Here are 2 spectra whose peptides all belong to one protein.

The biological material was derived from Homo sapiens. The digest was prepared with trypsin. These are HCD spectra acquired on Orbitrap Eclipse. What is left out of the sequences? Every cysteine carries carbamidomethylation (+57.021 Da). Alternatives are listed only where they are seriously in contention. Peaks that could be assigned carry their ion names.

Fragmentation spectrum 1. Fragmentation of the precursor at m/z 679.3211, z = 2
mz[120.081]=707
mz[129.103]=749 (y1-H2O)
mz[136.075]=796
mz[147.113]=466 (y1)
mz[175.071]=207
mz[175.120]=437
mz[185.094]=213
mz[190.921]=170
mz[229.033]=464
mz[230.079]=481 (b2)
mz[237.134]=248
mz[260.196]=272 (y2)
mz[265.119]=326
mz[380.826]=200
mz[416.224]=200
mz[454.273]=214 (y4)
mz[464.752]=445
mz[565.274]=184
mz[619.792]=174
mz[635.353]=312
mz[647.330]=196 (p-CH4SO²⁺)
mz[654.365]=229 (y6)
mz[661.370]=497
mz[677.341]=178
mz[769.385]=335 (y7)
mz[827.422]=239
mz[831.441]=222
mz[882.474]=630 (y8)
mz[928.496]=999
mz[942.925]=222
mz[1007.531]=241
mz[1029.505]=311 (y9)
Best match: DNVM[+15.9949]LDAEGHIK 0.99

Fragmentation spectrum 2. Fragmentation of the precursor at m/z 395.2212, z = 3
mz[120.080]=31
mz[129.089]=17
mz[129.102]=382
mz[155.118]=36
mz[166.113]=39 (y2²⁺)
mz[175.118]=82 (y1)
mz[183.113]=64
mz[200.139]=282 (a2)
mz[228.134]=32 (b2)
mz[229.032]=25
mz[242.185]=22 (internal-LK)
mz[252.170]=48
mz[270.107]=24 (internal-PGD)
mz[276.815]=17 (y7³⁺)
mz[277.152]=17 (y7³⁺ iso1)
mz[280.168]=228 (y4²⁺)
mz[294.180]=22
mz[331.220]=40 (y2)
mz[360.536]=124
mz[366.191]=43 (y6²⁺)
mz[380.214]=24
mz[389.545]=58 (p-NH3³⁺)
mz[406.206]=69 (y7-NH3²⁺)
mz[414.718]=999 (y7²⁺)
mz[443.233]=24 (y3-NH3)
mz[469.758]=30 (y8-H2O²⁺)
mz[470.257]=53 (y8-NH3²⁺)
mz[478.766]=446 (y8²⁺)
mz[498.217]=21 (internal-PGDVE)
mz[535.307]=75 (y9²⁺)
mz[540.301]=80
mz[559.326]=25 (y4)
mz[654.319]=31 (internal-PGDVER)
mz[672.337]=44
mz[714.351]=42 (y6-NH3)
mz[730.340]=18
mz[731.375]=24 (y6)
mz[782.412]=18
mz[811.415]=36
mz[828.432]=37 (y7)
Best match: NLKPGDVERR 0.99

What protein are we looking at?
Protein kinase C gamma type (PRKCG, P05129).

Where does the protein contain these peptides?
NLKPGDVERR (230-239), DNVMLDAEGHIK (484-495).

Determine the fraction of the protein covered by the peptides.
3% of the sequence (22 out of 697 residues).